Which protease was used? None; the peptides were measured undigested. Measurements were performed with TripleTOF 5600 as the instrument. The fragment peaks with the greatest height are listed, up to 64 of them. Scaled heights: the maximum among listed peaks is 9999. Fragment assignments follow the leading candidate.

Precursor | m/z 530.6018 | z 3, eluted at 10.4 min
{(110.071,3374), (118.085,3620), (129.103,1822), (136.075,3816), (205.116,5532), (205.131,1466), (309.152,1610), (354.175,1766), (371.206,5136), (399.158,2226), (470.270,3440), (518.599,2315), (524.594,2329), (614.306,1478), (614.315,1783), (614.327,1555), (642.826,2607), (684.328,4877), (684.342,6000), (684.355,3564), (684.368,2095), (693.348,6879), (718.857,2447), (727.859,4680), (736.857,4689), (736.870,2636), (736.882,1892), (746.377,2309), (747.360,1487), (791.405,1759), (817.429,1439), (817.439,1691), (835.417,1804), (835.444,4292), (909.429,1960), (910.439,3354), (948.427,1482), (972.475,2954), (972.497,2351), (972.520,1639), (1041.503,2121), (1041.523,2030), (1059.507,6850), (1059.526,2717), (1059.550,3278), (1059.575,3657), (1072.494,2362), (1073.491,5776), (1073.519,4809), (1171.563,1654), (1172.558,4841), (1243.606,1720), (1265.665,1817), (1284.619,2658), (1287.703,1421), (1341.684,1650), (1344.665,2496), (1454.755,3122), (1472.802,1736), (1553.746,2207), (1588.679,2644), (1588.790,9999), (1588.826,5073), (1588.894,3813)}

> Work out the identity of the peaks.
110.07 -> Imm-H, 118.09 -> y1, 136.08 -> Imm-Y, 205.12 -> y2, 354.18 -> b3-17, 371.21 -> b3, 470.27 -> b4, 524.59 -> prec-18(3+), 614.31 -> b11(2+), 642.83 -> b12(2+), 684.34 -> b13-18(2+), 693.35 -> b13(2+), 727.86 -> b14-18(2+), 736.86 -> b14(2+), 817.43 -> b7-18, 835.44 -> b7, 972.50 -> b8, 1041.50 -> b9-18, 1059.53 -> b9, 1284.62 -> b12, 1454.76 -> b14-18

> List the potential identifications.
1. RVDVYTTHSPAGTSV	0.99

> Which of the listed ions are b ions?
b3, b4, b7, b8, b9, b11, b12, b13 and b14.

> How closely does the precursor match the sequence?
The calculated value is m/z 530.6021, and the resulting error is -0.6 ppm.

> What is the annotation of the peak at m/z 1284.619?
Identity of m/z 1284.619: b12 - the first 12 residues (RVDVYTTHSPAG), charge 1+.

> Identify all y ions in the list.
y1 and y2.